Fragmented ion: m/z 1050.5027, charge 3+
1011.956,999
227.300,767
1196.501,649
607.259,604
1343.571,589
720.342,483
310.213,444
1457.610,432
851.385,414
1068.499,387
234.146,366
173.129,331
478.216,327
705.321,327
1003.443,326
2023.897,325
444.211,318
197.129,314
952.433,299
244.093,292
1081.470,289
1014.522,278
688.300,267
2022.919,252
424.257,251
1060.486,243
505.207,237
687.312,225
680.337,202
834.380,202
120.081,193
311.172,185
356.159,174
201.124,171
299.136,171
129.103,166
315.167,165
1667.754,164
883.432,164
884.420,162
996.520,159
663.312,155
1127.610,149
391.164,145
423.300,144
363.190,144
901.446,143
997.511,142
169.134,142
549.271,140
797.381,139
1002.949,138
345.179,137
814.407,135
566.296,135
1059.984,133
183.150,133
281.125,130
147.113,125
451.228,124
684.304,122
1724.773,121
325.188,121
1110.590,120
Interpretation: TVNEFNPVIIPSNGPLNFDETMIEDESK, 0.99
Calculated mass: 3148.4911 Da
Precursor mass error: -1.5 ppm
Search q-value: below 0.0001
Residues whose order the peaks leave open: T1-V2, F5-N6, P7-V8, P11-N13, P15-L16
Marked peaks:
120.081 → imm F
129.103 → y1-18
147.113 → y1
169.134 → int(PV-28)
173.129 → a2
197.129 → int(PV)
201.124 → b2
234.146 → y2
244.093 → int(NE)
281.125 → int(PSN-18)
299.136 → int(PSN)
310.213 → int(PVI)
311.172 → int(NPV)
315.167 → b3
325.188 → int(PLN)
345.179 → y3-18
356.159 → int(PSNG)
363.190 → y3
391.164 → int(NEF)
423.300 → int(PVII)
424.257 → int(NPVI)
444.211 → b4
478.216 → y4
505.207 → int(NEFN)
566.296 → int(PSNGPL)
607.259 → y5
687.312 → b6-18
688.300 → b6-17
705.321 → b6
720.342 → y6
834.380 → y14^2
851.385 → y7
883.432 → b8-18
884.420 → b8-17
901.446 → b8
952.433 → y8
996.520 → b9-18
997.511 → b9-17
1002.949 → y18-18^2
1003.443 → y18-17^2
1011.956 → y18^2
1014.522 → b9
1059.984 → y19-17^2
1060.486 → y19-17^2 M+1
1068.499 → y19^2
1081.470 → y9
1110.590 → b10-17
1127.610 → b10
1196.501 → y10
1343.571 → y11
1457.610 → y12
1667.754 → y14
1724.773 → y15
2022.919 → y18

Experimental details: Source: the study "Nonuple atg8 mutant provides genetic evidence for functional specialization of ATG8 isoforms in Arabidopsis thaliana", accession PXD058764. Sample source (organism): Arabidopsis thaliana. Protease for the digest: trypsin. Instrument used: Orbitrap Exploris 480. Fragmentation used: HCD.